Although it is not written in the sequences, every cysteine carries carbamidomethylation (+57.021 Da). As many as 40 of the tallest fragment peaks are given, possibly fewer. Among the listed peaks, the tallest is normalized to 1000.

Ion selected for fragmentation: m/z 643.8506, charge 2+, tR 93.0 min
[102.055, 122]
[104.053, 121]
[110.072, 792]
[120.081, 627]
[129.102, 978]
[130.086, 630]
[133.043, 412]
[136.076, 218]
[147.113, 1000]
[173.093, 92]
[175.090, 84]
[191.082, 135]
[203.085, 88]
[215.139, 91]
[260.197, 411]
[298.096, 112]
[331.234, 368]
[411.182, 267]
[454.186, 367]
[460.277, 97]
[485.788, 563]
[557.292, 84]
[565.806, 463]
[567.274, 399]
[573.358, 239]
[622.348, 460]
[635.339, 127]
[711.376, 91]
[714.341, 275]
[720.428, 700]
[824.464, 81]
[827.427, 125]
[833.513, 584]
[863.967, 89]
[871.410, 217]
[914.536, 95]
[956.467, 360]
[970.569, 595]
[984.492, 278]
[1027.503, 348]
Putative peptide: [+43.0058]-LCHLFLEALK
Estimated confidence: 99%
Backbone bonds with an ion: 9 of 9
Source protein: Zinc finger protein 618 (ZNF618, Q5T7W0)
Location: 784-793
Taxon: Homo sapiens
Neutral mass: 1285.687 Da
Identified fragments:
[102.055, 122] Imm-E
[104.053, 121] unassigned
[110.072, 792] Imm-H
[120.081, 627] Imm-F
[129.102, 978] a1
[130.086, 630] y1-NH3
[133.043, 412] Imm-C(cam)
[136.076, 218] unassigned
[147.113, 1000] y1
[173.093, 92] unassigned
[175.090, 84] unassigned
[191.082, 135] unassigned
[203.085, 88] unassigned
[215.139, 91] unassigned
[260.197, 411] y2
[298.096, 112] internal CH
[331.234, 368] y3
[411.182, 267] internal CHL
[454.186, 367] b3
[460.277, 97] y4
[485.788, 563] y8 2+
[557.292, 84] y9-NH3 2+
[565.806, 463] y9 2+
[567.274, 399] b4
[573.358, 239] y5
[622.348, 460] unassigned
[635.339, 127] p-NH3 2+
[711.376, 91] unassigned
[714.341, 275] b5
[720.428, 700] y6
[824.464, 81] unassigned
[827.427, 125] b6
[833.513, 584] y7
[863.967, 89] unassigned
[871.410, 217] unassigned
[914.536, 95] unassigned
[956.467, 360] b7
[970.569, 595] y8
[984.492, 278] unassigned
[1027.503, 348] b8

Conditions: The sample originates from Homo sapiens. Experimental condition: strain: U2OS; treatment: untreated; time: 0 h; extract: His10-SUMO-2 conjugate purification (denaturing). Proteins were proteolysed with trypsin. Dissociation method: HCD.